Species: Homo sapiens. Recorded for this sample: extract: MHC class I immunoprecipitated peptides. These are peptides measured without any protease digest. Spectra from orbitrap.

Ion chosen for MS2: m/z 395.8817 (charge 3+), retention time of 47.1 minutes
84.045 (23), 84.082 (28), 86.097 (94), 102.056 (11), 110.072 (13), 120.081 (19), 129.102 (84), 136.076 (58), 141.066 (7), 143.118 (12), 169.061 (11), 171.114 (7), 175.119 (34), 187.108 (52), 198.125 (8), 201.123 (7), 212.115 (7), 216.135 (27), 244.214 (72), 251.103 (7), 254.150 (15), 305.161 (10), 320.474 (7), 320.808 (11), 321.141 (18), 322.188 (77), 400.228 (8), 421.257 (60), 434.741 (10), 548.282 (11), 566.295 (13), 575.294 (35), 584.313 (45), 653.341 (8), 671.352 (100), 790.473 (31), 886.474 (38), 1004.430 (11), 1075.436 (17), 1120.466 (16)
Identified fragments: 175.119 -> y1 +R, 322.188 -> y2 +F, 421.257 -> y3 +V, 584.313 -> y4 +Y, 671.352 -> y5 +S, 400.228 -> y6++ +K, 886.474 -> y7 +S, 305.161 -> y2-NH3, 653.341 -> y5-H2O, 434.741 -> y7-H2O++, 169.061 -> b2-H2O, 102.056 -> a1, 143.118 -> int GI-CO, 171.114 -> int GI, 198.125 -> int SK-H2O, 201.123 -> int IS, 216.135 -> int SK, 251.103 -> int SY, 84.045 -> immonium E-H2O, 84.082 -> immonium K-NH3, 86.097 -> immonium L/I, 120.081 -> immonium F, 136.076 -> immonium Y
Possible peptides: {"EGISKSYVFR": "99%"}
PTMs: none
Chemical formula: C54H84N14O16
Intensity explained: 63%
Neutral mass: 1184.623 Da
Stretches of unproven order: E1-I3